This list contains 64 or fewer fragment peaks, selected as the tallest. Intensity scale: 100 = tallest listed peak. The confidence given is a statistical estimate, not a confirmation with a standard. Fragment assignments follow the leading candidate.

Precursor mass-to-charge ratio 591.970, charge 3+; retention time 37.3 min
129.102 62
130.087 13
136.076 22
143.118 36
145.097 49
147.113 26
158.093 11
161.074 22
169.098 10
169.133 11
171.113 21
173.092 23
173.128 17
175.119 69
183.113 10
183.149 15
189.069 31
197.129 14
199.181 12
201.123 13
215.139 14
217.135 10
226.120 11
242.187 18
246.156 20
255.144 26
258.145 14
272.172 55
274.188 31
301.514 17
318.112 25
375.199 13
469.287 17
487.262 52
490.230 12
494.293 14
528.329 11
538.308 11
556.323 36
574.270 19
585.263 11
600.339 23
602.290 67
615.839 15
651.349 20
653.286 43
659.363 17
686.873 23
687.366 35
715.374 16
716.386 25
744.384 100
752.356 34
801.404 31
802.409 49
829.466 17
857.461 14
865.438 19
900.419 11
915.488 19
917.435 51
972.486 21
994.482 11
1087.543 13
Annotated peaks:
175.12 y1
272.17 y2
487.26 y4
602.29 y5
715.37 y6
802.41 y7
917.44 y8
1087.54 y10
469.29 b4
556.32 b5
687.37 b6
744.38 b7
857.46 b8
972.49 b9
158.09 y1-17
255.14 y2-17
585.26 y5-17
900.42 y8-17
538.31 b5-18
528.33 a5
659.36 a6
716.39 a7
143.12 internal-GI-28
161.07 internal-MG-28
171.11 internal-GI
173.13 internal-SL-28
183.11 internal-SL-18
189.07 internal-MG
201.12 internal-SL
Proposed peptides:
- RLAQSMGIDSLDNTPR, probability 99%
Calculated mass: 1772.8839 Da
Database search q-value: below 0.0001
From protein: ArsA family ATPase (OGH68_20020, A0ABY6IC39)
Taxon: Streptomyces peucetius
Order not shown by the fragments: R1-Q4, N13-T14

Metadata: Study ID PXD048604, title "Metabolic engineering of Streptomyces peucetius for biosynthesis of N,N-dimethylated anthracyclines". The sample material stems from Streptomyces peucetius subsp. caesius. Digestion protease: trypsin. Instrument = Q Exactive HF; fragmentation = HCD.